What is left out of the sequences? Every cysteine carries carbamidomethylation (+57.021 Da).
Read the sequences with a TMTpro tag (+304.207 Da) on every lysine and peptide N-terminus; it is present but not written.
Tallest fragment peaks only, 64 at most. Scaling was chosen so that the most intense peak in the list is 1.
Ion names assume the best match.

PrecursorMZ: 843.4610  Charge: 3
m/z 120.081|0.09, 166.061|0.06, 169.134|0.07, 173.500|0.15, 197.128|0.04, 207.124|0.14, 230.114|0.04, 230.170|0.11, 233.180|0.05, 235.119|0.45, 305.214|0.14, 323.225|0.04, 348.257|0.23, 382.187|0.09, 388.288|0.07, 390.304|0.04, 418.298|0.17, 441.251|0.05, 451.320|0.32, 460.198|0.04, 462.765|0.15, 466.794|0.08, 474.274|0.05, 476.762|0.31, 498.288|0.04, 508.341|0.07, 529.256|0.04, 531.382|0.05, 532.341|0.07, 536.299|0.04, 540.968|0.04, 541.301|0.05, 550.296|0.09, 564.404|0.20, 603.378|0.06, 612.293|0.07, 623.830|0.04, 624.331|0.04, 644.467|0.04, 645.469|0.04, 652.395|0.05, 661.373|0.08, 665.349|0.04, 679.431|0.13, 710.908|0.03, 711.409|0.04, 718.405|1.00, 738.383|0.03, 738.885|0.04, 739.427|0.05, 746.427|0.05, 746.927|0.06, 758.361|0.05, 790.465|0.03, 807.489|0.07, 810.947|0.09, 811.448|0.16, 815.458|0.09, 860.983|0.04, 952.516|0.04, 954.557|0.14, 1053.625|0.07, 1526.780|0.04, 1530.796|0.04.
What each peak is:
| m/z | ion |
|---|---|
| 718.405 | b4 |
| 235.119 | internal PH |
| 451.320 | y1 |
| 476.762 | b6^2 |
| 564.404 | y2 |
| 418.298 | b1 |
| 207.124 | internal PH-CO |
| 305.214 | whole tag |
| 954.557 | y5 |
| 679.431 | y3 |
| 382.187 | internal PHF |
| 120.081 | imm(F) |
| 815.458 | b5 |
| 550.296 | b7^2 |
| 807.489 | y4 |
| 532.341 | b2 |
| 1053.625 | y6 |
| 603.378 | b3 |
| 758.361 | internal PHFFTQ |
| 529.256 | internal PHFF |
| 390.304 | a1 |
| 230.114 | internal TQ |
| 624.331 | b8^2 isotope |
| 665.349 | b9-H2O^2 |
| 623.830 | b8^2 |
| 738.885 | b10^2 isotope |
| 952.516 | b6 |
| 790.465 | y4-NH3 |
| 738.383 | b10^2 |
First choice: LNADPHFFTQVFQDLK
ID confidence: secure
PTMs: only the fixed ones | Molecular formula: C106[13C]14H180N24[15N]4O31 | Theoretical neutral mass: 2527.3720 Da | Intensity explained: 63% | From protein: Cyclin-dependent kinase 5 regulatory subunit 2 (Cdk5r2, F1M491) | Location: 311-326 | Species: Rattus norvegicus

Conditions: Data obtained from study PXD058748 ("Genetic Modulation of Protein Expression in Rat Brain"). Species of origin: Rattus norvegicus. Recorded for this sample: material: whole brain. Proteins were cut into peptides with trypsin. Which instrument and fragmentation? Orbitrap Fusion and HCD.